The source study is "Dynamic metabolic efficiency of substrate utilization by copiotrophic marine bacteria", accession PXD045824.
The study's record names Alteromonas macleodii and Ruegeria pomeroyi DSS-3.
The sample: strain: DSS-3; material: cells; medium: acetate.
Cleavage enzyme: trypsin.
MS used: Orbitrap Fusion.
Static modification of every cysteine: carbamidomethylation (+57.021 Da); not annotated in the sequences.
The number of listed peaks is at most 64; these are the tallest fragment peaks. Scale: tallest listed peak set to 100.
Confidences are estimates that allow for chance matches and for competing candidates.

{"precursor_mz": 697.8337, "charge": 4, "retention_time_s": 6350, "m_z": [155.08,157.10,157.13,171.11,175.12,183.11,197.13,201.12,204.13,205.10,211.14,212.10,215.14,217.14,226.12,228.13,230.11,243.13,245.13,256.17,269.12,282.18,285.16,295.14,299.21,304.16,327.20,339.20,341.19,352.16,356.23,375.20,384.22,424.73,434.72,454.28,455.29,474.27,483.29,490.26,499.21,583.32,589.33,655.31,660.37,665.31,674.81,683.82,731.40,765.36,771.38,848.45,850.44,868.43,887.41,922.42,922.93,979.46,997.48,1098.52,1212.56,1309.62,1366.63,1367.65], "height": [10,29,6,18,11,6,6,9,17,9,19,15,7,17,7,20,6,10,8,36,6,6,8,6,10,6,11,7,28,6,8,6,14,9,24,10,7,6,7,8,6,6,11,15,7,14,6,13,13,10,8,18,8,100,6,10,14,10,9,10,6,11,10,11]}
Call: GVVAGVFGLEADGSYGPNTEPGMELHGK
Confidence in the match: near certain
Chemical formula: C122H186N32O41S
Share of listed intensity explained: 67%
Bond coverage: 17 of 27
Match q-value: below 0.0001
From protein: Electron transfer flavoprotein-ubiquinone oxidoreductase (SPO0316, Q5LXA0)
Position in protein: 152-179
Taxon: Ruegeria pomeroyi
Order not shown by the fragments: G1-V2, F7-S14, G22-M23, G27-K28
Fragment assignments:
868.43 y8
256.17 b3
157.10 b2
341.19 y3
434.72 y8++
228.13 int(VAG)
171.11 int(VA)
204.13 y2
655.31 y12++
212.10 int(PN)
384.22 b5
665.31 int(PGMELH)
683.82 y13++
327.20 b4
1309.62 y12
155.08 int(GP)
1366.63 y13
243.13 int(LE)
299.21 a4
979.46 y9-H2O
454.28 y4
765.36 y14++
1098.52 y10
205.10 int(FG)
997.48 y9
356.23 a5
771.38 y7
215.14 int(LE-CO)
483.29 b6
1212.56 y11
583.32 y5
304.16 int(GVF)
375.20 int(AGVF)
269.12 int(GPN)
674.81 y13-H2O++